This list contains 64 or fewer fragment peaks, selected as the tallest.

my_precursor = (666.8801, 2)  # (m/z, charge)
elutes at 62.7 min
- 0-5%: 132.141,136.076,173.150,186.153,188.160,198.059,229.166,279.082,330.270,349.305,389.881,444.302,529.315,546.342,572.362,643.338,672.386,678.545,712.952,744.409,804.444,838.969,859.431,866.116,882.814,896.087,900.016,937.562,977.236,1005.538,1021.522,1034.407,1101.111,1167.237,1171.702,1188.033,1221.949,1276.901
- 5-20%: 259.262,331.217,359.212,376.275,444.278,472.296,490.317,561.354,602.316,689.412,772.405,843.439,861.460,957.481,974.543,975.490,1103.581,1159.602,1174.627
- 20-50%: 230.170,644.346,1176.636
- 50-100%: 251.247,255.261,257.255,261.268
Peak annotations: y(1)+ = 376.275, y(2)+ = 490.317, y(3)+ = 561.354, y(4)+ = 689.412, y(5)+ = 804.444, y(6)+ = 861.460, y(7)+ = 974.543, b(1)+ = 359.212, b(2)+ = 472.296, b(3)+ = 529.315, b(4)+ = 644.346, b(5)+ = 772.405, b(6)+ = 843.439, b(7)+ = 957.481, y(4)-NH3+ = 672.386, a(1)+ = 331.217, a(2)+ = 444.302, a(5)+ = 744.409, tag ion = 230.170
Peptide call: [TMT6plex]-ELGDQANK[TMT6plex], probability 0.99
PTMs: a TMT 6/10/11-plex tag on the N-terminus and a TMT 6/10/11-plex tag on K8 | Elemental formula: C51[13C]8H99N13[15N]2O19 | Theoretical neutral mass: 1331.7451 Da | Precursor mass error: +0.4 ppm | Backbone bonds with an ion: 7 of 7 | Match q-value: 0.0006 | Residues the ladder does not order: none

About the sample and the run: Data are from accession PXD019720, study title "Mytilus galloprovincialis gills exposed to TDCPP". The material is from Mytilus galloprovincialis. Sample details: run type: fraction series; material: gills; mixed conditions: control, solvent control (acetone) and TDCPP 10 µg/L at 7 and 28 days; extract: high pH reversed-phase peptide fraction; fraction: fraction 3. Protease: trypsin. These spectra were measured on LTQ Orbitrap Elite.